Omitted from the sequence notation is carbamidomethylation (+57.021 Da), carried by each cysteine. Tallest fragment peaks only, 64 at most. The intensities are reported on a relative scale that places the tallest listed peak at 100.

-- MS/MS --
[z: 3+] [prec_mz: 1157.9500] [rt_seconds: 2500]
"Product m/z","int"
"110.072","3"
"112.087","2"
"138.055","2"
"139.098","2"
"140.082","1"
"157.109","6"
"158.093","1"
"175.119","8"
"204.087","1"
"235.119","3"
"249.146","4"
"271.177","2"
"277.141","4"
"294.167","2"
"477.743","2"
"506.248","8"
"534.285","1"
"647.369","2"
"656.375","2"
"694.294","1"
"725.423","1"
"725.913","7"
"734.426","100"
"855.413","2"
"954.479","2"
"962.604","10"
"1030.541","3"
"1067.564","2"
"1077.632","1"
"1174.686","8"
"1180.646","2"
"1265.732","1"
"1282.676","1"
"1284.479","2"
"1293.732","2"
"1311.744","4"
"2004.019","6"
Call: AEAKDVFLGMFLYEYARRHPDYSVVLLLR
Reliability: 60%
Competing matches: none close
Fragment annotation: 110.072 [H immonium]; 112.087 [R-NH3 immonium]; 157.109 [y1-H2O]; 158.093 [y1-NH3]; 175.119 [y1]; 235.119 [internal HP]; 271.177 [y2-NH3]; 294.167 [internal RH]; 506.248 [internal RHPD]; 647.369 [y11-H2O²⁺]; 656.375 [y11²⁺]; 725.423 [y12-H2O²⁺]; 725.913 [y12-NH3²⁺]; 734.426 [y12²⁺]; 962.604 [y8]; 1077.632 [y9]; 1174.686 [y10]; 1293.732 [y11-H2O]; 1311.744 [y11]

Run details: The analysed material came from Homo sapiens. Conditions of this sample: material: peripheral blood mononuclear cell culture supernatant; treatment: untreated control; extract: secreted proteins; method: Q Exactive shotgun proteomics. The peptide ions were fragmented by HCD.